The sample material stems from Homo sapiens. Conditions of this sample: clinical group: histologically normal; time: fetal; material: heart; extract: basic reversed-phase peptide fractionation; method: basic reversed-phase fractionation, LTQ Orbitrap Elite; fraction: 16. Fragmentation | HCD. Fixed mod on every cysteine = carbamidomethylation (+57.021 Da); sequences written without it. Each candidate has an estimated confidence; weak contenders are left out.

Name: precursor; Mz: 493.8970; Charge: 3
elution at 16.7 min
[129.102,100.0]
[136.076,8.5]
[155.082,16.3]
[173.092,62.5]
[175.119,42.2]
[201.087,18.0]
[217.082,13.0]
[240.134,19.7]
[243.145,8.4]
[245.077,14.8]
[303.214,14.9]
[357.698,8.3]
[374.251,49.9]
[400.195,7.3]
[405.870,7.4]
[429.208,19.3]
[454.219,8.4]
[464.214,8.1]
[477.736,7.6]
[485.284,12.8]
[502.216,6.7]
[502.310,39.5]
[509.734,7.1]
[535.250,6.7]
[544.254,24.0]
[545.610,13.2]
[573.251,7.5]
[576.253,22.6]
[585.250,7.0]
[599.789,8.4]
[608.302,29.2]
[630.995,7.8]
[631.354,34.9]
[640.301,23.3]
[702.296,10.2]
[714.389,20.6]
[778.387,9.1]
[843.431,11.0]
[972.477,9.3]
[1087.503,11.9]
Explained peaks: y1 +R = 175.119 | y2 +K = 303.214 | y3 +A = 374.251 | y4 +Q = 502.310 | y5 +E = 631.354 | y6 +M(ox) = 778.387 | y7 2+ +E = 454.219 | y9 2+ +DE = 576.253 | y10 2+ +K = 640.301 | b2 +AE = 201.087 | b5 +KDE = 573.251 | b6 +E = 702.296 | y4-NH3 = 485.284 | y4-NH3 2+ = 243.145 | y6-CH4SO = 714.389 | y7-CH4SO = 843.431 | y8-CH4SO = 972.477 | y8-H2O 2+ = 509.734 | y9-CH4SO = 1087.503 | y9-CH4SO 2+ = 544.254 | y10-CH4SO 2+ = 608.302 | a2 = 173.092 | internal DE-CO = 217.082 | internal DE = 245.077 | internal EKDE = 502.216
Proposed peptides:
- AEKDEEM(ox)EQAKR [very strong]
Mods: oxidation on M7
Molecular formula: C58H98N18O25S
Calculated monoisotopic mass: 1478.6671 Da
Backbone bonds with an ion: 9 of 11
Observed mass: 1478.669 Da
Order not fixed by the main ion series: A1-E2, D4-E5